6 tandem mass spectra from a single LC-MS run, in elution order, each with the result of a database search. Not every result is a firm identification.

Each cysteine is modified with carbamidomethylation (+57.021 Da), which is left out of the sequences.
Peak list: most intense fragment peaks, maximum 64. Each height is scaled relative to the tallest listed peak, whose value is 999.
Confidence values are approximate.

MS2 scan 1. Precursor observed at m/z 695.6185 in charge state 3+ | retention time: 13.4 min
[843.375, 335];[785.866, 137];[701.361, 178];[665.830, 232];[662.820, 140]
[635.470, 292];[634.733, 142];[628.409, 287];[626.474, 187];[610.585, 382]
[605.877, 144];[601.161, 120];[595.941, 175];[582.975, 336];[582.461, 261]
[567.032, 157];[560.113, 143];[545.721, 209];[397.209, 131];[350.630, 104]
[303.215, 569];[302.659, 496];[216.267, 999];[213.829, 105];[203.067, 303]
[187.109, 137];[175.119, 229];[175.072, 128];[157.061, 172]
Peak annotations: no ion series assigned
Sequence: no confident match

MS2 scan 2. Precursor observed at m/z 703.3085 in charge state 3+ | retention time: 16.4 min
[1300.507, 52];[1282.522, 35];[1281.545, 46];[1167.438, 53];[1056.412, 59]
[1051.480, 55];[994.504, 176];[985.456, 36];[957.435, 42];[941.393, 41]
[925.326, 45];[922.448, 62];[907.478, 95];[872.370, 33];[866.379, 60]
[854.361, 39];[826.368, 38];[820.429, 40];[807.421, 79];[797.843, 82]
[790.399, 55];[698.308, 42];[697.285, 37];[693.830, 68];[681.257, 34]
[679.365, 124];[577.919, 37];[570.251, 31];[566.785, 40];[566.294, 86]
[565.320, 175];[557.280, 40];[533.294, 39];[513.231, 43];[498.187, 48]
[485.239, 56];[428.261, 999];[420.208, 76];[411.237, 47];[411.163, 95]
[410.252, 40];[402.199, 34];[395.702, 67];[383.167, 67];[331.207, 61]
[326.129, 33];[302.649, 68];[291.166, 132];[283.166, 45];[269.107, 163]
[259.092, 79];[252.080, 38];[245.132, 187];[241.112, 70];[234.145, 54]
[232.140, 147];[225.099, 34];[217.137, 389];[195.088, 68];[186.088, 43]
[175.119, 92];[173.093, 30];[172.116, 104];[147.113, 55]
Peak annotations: no ion series assigned
Sequence: no peptide assigned

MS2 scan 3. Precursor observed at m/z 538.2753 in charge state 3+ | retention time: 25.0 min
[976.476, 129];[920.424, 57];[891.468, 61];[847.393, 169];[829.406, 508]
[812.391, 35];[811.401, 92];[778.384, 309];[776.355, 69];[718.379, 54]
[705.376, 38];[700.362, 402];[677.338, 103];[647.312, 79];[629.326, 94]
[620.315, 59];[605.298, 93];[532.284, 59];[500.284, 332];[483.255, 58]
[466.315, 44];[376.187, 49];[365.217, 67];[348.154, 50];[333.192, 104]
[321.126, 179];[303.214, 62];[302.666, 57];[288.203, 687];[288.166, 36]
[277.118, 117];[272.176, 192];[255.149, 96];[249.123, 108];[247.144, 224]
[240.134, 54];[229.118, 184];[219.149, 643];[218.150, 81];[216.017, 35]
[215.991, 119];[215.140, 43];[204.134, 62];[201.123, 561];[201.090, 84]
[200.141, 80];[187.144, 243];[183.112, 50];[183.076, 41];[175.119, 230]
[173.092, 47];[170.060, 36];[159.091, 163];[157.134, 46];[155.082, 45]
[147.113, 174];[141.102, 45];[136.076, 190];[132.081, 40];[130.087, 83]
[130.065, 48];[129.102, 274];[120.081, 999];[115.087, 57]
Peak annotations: no ion series assigned
Sequence: none found

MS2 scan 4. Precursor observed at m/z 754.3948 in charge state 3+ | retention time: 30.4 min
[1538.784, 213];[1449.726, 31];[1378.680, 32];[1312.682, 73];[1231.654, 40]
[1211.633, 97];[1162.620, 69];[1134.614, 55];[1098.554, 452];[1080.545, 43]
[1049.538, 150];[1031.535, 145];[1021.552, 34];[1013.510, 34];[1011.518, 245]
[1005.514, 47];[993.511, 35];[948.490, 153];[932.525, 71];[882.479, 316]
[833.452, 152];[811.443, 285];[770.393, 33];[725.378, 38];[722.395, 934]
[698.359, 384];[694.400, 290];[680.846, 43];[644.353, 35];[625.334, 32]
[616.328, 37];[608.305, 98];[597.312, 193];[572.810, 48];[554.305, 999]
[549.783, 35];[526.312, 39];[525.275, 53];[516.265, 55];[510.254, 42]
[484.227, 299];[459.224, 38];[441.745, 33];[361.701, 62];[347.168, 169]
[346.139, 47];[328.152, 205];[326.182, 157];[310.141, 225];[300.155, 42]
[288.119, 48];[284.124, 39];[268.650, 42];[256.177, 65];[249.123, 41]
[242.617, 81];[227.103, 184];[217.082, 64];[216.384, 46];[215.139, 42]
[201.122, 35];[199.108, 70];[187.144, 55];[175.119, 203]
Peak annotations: no ion series assigned
Sequence: no peptide assigned

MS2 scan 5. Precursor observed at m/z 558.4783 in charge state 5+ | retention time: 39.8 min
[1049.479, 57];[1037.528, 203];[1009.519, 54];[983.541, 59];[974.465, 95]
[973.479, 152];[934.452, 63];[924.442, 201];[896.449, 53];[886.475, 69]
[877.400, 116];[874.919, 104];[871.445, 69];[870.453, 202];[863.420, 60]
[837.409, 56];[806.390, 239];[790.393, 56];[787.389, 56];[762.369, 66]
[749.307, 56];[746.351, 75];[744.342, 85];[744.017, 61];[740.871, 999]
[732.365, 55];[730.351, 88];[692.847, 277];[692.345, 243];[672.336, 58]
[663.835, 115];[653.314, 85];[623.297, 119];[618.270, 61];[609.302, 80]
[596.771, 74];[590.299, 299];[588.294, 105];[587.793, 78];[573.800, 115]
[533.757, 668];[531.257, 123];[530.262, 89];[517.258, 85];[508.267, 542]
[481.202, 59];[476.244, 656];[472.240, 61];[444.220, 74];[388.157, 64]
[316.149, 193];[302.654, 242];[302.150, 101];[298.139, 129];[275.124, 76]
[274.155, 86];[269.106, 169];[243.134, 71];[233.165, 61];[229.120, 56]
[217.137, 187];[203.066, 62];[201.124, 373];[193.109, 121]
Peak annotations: no ion series assigned
Sequence: unidentified

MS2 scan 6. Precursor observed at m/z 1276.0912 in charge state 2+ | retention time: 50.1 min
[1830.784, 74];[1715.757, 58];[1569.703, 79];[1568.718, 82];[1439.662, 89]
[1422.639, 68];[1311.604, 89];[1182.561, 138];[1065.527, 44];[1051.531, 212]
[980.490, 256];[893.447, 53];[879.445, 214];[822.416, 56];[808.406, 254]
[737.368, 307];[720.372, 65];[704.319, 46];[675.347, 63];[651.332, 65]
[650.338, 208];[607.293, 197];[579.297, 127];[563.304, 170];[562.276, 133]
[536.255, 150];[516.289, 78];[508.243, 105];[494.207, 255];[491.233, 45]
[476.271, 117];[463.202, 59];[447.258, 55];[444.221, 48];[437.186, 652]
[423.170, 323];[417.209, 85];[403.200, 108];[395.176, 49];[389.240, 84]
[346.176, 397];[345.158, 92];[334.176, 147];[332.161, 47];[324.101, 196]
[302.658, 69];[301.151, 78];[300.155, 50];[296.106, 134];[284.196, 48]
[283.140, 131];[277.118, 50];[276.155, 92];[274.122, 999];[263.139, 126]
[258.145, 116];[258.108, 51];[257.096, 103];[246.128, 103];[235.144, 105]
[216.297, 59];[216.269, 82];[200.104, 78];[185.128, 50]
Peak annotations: no ion series assigned
Sequence: no peptide assigned

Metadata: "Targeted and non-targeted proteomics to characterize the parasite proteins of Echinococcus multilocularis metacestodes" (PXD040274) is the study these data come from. Sample from Echinococcus multilocularis. The digestion used trypsin. Precursors were fragmented using HCD.